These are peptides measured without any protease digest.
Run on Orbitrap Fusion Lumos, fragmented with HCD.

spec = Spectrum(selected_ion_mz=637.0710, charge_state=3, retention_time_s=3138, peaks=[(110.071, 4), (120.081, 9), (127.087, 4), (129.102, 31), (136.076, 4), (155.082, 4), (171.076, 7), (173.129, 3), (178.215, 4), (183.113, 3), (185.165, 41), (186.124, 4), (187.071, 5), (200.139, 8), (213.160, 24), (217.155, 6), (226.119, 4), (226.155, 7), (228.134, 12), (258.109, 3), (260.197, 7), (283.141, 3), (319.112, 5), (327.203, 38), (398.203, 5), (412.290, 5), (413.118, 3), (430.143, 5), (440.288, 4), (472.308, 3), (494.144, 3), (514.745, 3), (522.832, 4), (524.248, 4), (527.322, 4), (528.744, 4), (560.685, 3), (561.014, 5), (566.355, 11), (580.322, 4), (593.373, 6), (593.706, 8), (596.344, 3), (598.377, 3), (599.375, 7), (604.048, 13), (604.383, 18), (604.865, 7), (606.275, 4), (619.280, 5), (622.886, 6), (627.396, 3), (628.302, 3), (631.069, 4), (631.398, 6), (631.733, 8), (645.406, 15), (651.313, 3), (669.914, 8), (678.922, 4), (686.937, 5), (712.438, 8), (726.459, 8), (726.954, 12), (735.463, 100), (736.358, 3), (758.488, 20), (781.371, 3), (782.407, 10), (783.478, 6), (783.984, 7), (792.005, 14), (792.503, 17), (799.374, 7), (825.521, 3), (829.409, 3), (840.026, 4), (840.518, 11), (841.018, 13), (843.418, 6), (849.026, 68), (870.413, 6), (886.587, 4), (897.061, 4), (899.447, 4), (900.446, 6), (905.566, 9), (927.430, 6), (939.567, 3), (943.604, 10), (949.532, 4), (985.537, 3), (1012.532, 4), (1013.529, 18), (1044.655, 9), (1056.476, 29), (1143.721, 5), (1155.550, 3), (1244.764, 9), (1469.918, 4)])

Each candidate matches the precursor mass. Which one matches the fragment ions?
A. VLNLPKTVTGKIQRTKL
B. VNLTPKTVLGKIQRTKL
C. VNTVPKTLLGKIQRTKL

Choose A, VLNLPKTVTGKIQRTKL.

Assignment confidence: 99%
Peak annotations: 185.165 -> a2+, 186.124 -> GK internal, 200.139 -> LN-CO internal, 213.160 -> b2+, 226.155 -> PK internal, 228.134 -> LN internal, 260.197 -> y2+, 327.203 -> b3+, 412.290 -> a4+, 440.288 -> b4+, 472.308 -> y8++, 522.832 -> y9++, 527.322 -> PKTVT internal, 566.355 -> y15+++, 604.048 -> y16+++, 604.383 -> y16+++ M+1, 622.886 -> y11++, 627.396 -> y5-H2O+, 631.069 -> precursor-H2O+++, 631.398 -> precursor-NH3+++, 631.733 -> precursor-NH3+++ M+1, 645.406 -> y5+, 686.937 -> y12++, 726.459 -> y13-H2O++, 726.954 -> y13-NH3++, 735.463 -> y13++, 758.488 -> y6+, 792.005 -> y14++, 792.503 -> y14++ M+1, 840.026 -> y15-H2O++, 840.518 -> y15-NH3++, 841.018 -> y15-NH3++ M+1, 849.026 -> y15++, 886.587 -> y7+, 897.061 -> y16-NH3++, 905.566 -> y16++, 943.604 -> y8+, 1044.655 -> y9+, 1143.721 -> y10+, 1244.764 -> y11+, 1469.918 -> y13+